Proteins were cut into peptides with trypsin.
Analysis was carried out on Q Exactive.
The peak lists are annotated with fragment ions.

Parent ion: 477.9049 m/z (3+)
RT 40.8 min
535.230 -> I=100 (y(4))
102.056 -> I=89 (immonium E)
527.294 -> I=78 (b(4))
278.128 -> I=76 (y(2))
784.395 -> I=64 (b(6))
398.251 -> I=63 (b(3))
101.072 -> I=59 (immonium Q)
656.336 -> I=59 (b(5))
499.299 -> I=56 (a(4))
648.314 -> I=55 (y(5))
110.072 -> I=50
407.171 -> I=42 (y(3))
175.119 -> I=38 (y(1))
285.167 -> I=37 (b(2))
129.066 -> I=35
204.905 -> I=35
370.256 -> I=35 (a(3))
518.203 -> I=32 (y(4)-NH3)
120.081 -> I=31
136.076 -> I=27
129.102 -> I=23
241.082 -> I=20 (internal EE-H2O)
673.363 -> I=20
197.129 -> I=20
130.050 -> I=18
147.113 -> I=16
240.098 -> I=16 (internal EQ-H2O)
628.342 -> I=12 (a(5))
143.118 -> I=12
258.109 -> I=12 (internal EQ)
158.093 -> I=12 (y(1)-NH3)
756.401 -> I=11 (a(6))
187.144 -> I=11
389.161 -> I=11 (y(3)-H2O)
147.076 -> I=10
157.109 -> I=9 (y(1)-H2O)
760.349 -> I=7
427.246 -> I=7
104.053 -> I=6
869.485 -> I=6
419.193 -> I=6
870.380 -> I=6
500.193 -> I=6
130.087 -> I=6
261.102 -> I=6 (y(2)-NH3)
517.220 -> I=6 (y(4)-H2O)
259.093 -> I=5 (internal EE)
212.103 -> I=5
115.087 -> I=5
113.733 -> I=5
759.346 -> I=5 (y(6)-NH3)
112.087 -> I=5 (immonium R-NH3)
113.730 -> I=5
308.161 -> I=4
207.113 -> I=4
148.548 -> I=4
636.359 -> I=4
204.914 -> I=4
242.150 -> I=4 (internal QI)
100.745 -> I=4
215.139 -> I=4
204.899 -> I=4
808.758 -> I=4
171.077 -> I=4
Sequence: RQIEEQLQECR (0.99)
Theoretical neutral mass: 1430.6936 Da
Precursor error: -0.5 ppm
Backbone bonds with an ion: 9 of 10
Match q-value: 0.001
Residues the ladder does not order: R1-Q2